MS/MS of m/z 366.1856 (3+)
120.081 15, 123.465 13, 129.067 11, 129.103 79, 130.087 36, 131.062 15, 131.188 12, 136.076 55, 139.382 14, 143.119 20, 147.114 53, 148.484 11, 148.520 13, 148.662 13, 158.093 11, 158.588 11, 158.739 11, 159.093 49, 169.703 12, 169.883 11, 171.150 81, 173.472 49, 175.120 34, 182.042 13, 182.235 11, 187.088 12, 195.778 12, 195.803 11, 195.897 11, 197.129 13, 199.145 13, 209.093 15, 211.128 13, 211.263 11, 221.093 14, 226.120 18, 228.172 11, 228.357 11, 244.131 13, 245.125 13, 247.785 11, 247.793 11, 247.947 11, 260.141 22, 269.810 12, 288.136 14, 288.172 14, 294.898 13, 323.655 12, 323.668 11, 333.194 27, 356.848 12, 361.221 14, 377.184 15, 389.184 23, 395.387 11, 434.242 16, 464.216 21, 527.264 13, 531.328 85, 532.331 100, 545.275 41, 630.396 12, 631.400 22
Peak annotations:
* 147.114 = y1
* 333.194 = y2
* 434.242 = y3
* 244.131 = b2
* 464.216 = b4
* 129.103 = y1-H2O
* 130.087 = y1-NH3
* 158.588 = y2-NH3 2+
* 545.275 = y4-NH3
* 226.120 = b2-H2O
* 389.184 = b3-H2O
* 136.076 = imm. Y
* 159.093 = imm. W
Sequence: DKYGAQTWK
Probability correct: 99%
Mods: none
Formula: C50H73N13O15
Error: +0.1 ppm
Share of listed intensity explained: 32%
Backbone bonds with an ion: 5 of 8
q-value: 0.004
Species: Kuenenia stuttgartiensis
Observed mass: 1095.535 Da

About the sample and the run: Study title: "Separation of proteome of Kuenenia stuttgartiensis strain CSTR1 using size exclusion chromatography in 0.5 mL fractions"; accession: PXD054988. The specimen is from Candidatus Kuenenia stuttgartensis. Experimental condition: run type: fraction series; strain: CSTR1; material: cell extract; extract: size exclusion fraction F18 (0.5 mL); fraction: F18. The protein sample was treated with trypsin for digestion. The mass spectrometer used was Orbitrap Fusion, with HCD as the fragmentation method.